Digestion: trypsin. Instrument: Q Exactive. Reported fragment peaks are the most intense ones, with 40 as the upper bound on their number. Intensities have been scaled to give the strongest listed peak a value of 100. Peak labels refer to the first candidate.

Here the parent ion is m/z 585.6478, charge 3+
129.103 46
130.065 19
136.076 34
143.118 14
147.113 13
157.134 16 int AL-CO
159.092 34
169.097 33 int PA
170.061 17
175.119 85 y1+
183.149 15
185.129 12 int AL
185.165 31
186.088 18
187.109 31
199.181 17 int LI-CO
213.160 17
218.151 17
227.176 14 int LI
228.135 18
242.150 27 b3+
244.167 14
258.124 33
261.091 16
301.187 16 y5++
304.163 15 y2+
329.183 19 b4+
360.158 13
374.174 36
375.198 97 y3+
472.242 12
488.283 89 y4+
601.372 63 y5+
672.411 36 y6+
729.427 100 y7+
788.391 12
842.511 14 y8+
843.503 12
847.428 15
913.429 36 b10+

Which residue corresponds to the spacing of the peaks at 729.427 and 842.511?
It works out to 113.084, which fits leucine or isoleucine (L/I) (residue mass 113.084).

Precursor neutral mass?
Computed: 1753.922 Da. Method: (m/z − 1.00728) × 3.

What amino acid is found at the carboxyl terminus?
Arginine, i.e. R.

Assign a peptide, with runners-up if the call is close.
AGLSPASEAELGALIAER, probability 0.99